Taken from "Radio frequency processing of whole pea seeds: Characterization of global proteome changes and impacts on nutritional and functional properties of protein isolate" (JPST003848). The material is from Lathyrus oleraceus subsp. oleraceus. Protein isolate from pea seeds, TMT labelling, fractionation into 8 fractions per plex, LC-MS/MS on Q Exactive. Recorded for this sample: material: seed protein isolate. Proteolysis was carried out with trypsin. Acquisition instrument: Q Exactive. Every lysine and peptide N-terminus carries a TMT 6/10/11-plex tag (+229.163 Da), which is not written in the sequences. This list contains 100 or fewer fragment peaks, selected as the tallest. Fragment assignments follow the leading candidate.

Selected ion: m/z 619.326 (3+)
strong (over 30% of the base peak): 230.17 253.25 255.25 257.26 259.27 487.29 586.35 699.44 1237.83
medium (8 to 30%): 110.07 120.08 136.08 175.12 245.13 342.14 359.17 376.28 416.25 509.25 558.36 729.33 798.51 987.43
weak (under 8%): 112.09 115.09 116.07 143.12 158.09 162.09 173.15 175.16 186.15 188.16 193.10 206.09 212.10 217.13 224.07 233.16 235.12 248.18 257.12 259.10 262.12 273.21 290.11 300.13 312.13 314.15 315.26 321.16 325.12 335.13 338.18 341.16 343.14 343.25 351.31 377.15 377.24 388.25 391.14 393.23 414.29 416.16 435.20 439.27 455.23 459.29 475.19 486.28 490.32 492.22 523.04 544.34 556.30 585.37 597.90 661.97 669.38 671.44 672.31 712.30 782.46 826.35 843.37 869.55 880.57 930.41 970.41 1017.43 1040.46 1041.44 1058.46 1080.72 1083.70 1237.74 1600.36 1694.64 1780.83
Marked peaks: 112.09 (R-NH3 immonium), 136.08 (Y immonium), 158.09 (y1-NH3), 175.12 (y1), 230.17 (intact tag), 259.10 (internal GSN), 321.16 (y2-NH3), 335.13 (internal NGY), 338.18 (y2), 388.25 (a1), 416.25 (b1), 435.20 (y3-NH3), 459.29 (a2), 487.29 (b2), 492.22 (y4-NH3), 509.25 (y4), 558.36 (a3), 586.35 (b3), 671.44 (a4), 672.31 (y5), 699.44 (b4), 712.30 (y6-NH3), 729.33 (y6), 798.51 (b5), 826.35 (y7-NH3), 843.37 (y7), 930.41 (y8), 970.41 (y9-NH3), 987.43 (y9), 1040.46 (y10-H2O), 1041.44 (y10-NH3), 1058.46 (y10)
Candidate sequences:
* WAVLVAGSNGYGNYR	very strong, 99%
PTMs: only the fixed ones
Elemental formula: C82[13C]4H127N22[15N]O23
Monoisotopic mass: 1854.9580 Da
Intensity explained: 53%
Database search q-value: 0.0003
Source protein: Legumain prodomain domain-containing protein (KIW84_042150, A0A9D4XBT9)
Precursor neutral mass: 1854.956 Da